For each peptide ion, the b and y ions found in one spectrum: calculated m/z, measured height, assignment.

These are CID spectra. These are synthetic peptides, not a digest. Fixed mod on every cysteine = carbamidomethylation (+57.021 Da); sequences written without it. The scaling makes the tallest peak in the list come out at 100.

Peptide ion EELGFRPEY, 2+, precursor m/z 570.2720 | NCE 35
```text
182.081;8% "y(1)"
259.092;9% "b(2)"
311.124;1% "y(2)"
356.177;1% "y(5)^2"
372.177;6% "b(3)"
408.177;47% "y(3)"
415.214;1% "b(7)^2"
429.198;2% "b(4)"
441.229;35% "y(7)^2"
479.735;7% "b(8)^2"
505.751;1% "y(8)^2"
564.278;100% "y(4)"
576.266;1% "b(5)"
711.346;16% "y(5)"
732.367;10% "b(6)"
768.367;41% "y(6)"
829.420;1% "b(7)"
881.452;21% "y(7)"
958.463;4% "b(8)"
```

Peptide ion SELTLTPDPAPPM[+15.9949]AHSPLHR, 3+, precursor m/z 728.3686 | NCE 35
```text
213.135;1% "y(3)^2"
217.082;1% "b(2)"
305.177;1% "y(5)^2"
312.178;1% "y(2)"
330.166;2% "b(3)"
409.225;1% "y(7)^2"
425.262;1% "y(3)"
431.214;3% "b(4)"
522.315;1% "y(4)"
531.269;1% "y(9)^2"
544.298;4% "b(5)"
579.795;7% "y(10)^2"
609.347;7% "y(5)"
615.314;2% "y(11)^2"
645.345;12% "b(6)"
663.840;34% "y(12)^2"
721.354;1% "y(13)^2"
742.398;1% "b(7)"
746.406;7% "y(6)"
769.880;100% "y(14)^2"
787.880;1% "b(15)^2"
817.443;1% "y(7)"
820.404;55% "y(15)^2"
831.396;1% "b(16)^2"
857.425;3% "b(8)"
876.946;17% "y(16)^2"
879.922;1% "b(17)^2"
927.470;16% "y(17)^2"
936.464;1% "b(18)^2"
954.478;1% "b(9)"
964.478;1% "y(8)"
984.012;3% "y(18)^2"
1004.993;3% "b(19)^2"
1025.515;2% "b(10)"
1048.533;1% "y(19)^2"
1061.531;1% "y(9)"
1122.568;1% "b(11)"
1158.584;1% "y(10)"
1219.620;1% "b(12)"
1229.621;1% "y(11)"
1326.674;1% "y(12)"
1441.700;1% "y(13)"
```

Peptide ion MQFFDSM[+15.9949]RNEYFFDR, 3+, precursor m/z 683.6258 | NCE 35
```text
219.111;1% "y(3)^2"
260.106;11% "b(2)"
290.146;1% "y(2)"
374.177;1% "y(5)^2"
407.175;5% "b(3)"
437.214;2% "y(3)"
438.698;1% "y(6)^2"
530.223;1% "b(8)^2"
573.770;2% "y(8)^2"
584.283;5% "y(4)"
587.244;2% "b(9)^2"
647.288;2% "y(9)^2"
651.766;4% "b(10)^2"
669.270;2% "b(5)"
690.804;1% "y(10)^2"
733.297;3% "b(11)^2"
747.346;6% "y(5)"
748.317;9% "y(11)^2"
756.302;1% "b(6)"
806.832;1% "b(12)^2"
821.851;20% "y(12)^2"
876.389;1% "y(6)"
880.366;1% "b(13)^2"
895.386;100% "y(13)^2"
903.338;1% "b(7)"
937.879;1% "b(14)^2"
959.415;7% "y(14)^2"
990.432;1% "y(7)"
1059.439;1% "b(8)"
1146.533;1% "y(8)"
1173.482;1% "b(9)"
1302.524;1% "b(10)"
1465.588;1% "b(11)"
```

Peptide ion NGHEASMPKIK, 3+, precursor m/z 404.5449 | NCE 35
```text
147.113;3% "y(1)"
155.069;1% "b(3)^2"
172.072;3% "b(2)"
243.176;28% "y(4)^2"
255.109;1% "b(5)^2"
260.197;4% "y(2)"
298.625;5% "b(6)^2"
308.696;10% "y(5)^2"
309.131;10% "b(3)"
352.212;4% "y(6)^2"
364.145;4% "b(7)^2"
388.292;12% "y(3)"
438.173;4% "b(4)"
452.252;7% "y(8)^2"
476.719;1% "b(9)^2"
485.345;100% "y(4)"
509.210;4% "b(5)"
520.781;24% "y(9)^2"
533.261;14% "b(10)^2"
549.292;18% "y(10)^2"
596.242;25% "b(6)"
616.385;3% "y(5)"
703.417;2% "y(6)"
727.283;6% "b(7)"
774.454;1% "y(7)"
824.336;1% "b(8)"
903.497;1% "y(8)"
952.431;1% "b(9)"
```

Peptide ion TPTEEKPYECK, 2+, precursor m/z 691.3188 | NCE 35
```text
199.108;3% "b(2)"
300.155;4% "b(3)"
307.143;57% "y(2)"
392.198;1% "b(7)^2"
412.702;3% "y(6)^2"
429.198;17% "b(4)"
436.186;8% "y(3)"
473.729;1% "b(8)^2"
477.223;6% "y(7)^2"
538.251;3% "b(9)^2"
541.745;7% "y(8)^2"
558.241;51% "b(5)"
592.269;100% "y(9)^2"
599.249;10% "y(4)"
618.266;17% "b(10)^2"
640.795;85% "y(10)^2"
686.336;1% "b(6)"
696.302;42% "y(5)"
783.388;1% "b(7)"
824.397;54% "y(6)"
946.452;9% "b(8)"
953.440;46% "y(7)"
1075.494;56% "b(9)"
1082.482;27% "y(8)"
1183.530;28% "y(9)"
1235.525;13% "b(10)"
1280.583;1% "y(10)"
```

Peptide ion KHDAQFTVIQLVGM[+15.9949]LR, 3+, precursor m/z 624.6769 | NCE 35
```text
175.119;1% "y(1)"
218.123;1% "y(3)^2"
266.161;1% "b(2)"
288.203;5% "y(2)"
290.646;1% "b(5)^2"
296.168;1% "y(5)^2"
352.710;1% "y(6)^2"
364.180;1% "b(6)^2"
381.188;1% "b(3)"
414.704;2% "b(7)^2"
416.739;6% "y(7)^2"
435.238;7% "y(3)"
452.225;1% "b(4)"
464.238;12% "b(8)^2"
473.281;8% "y(8)^2"
492.260;57% "y(4)"
520.780;25% "b(9)^2"
522.815;3% "y(9)^2"
573.339;2% "y(10)^2"
580.284;2% "b(5)"
584.809;48% "b(10)^2"
591.328;47% "y(5)"
641.351;81% "b(11)^2"
646.873;1% "y(11)^2"
690.885;100% "b(12)^2"
704.412;25% "y(6)"
710.903;2% "y(12)^2"
719.396;15% "b(13)^2"
727.352;2% "b(6)"
746.421;1% "y(13)^2"
792.914;17% "b(14)^2"
803.935;1% "y(14)^2"
828.400;2% "b(7)"
832.471;17% "y(7)"
849.456;18% "b(15)^2"
872.464;3% "y(15)^2"
927.468;8% "b(8)"
945.555;4% "y(8)"
1040.552;5% "b(9)"
1044.623;1% "y(9)"
1145.671;1% "y(10)"
1168.611;2% "b(10)"
1281.695;1% "b(11)"
```